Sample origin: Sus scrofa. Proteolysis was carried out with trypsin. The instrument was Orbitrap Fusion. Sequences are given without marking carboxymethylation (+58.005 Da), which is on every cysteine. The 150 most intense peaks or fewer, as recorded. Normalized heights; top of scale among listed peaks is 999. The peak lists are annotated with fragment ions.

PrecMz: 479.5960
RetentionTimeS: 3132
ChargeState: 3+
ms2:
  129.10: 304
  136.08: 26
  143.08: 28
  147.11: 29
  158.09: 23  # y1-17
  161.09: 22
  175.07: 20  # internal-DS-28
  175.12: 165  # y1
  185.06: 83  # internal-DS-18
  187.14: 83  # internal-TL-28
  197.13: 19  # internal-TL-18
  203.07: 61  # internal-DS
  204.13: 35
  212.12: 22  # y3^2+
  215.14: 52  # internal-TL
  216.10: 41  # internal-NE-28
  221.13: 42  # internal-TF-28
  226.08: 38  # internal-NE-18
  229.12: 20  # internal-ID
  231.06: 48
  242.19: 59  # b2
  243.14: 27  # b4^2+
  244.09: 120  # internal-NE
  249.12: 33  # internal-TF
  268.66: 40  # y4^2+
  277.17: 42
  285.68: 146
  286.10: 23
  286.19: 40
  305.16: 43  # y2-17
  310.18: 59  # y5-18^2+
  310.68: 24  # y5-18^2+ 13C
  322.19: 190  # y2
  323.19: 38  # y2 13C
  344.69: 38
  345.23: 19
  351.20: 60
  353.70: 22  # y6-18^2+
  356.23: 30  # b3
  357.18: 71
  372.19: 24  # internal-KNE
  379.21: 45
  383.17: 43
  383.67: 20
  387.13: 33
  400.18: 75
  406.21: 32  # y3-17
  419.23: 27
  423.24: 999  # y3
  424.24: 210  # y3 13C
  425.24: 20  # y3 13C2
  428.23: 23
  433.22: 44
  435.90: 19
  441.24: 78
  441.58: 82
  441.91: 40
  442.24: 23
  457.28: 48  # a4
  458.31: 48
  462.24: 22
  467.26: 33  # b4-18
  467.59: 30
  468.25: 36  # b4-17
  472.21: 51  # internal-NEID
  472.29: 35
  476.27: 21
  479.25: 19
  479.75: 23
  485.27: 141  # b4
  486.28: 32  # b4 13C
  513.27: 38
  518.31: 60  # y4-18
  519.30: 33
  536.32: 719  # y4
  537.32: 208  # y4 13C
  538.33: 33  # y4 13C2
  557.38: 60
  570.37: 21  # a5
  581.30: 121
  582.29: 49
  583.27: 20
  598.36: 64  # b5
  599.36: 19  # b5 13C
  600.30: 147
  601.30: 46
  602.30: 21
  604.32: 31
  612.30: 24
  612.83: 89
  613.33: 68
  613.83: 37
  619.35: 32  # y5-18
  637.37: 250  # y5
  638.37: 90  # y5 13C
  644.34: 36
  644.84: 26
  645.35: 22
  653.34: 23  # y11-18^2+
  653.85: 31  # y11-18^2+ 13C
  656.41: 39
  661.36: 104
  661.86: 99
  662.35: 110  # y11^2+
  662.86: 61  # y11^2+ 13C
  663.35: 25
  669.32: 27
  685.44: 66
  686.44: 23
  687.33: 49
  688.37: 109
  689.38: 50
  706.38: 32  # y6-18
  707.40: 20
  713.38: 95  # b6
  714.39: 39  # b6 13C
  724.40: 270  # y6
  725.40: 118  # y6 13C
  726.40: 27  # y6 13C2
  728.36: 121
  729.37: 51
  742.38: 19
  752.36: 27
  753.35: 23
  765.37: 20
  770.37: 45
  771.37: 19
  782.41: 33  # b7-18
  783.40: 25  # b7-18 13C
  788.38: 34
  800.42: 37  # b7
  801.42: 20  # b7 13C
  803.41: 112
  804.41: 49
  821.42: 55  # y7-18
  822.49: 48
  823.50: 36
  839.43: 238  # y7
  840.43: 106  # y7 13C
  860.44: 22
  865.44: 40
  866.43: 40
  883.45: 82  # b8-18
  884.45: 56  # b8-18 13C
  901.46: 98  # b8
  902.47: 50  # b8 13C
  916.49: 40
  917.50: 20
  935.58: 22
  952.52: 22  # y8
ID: IKNEIDSTLTFR, firm
Elemental formula: C63H105N17O21 | Theoretical neutral mass: 1435.7671 Da | Mass error: -0.6 ppm | Order taken from the database: none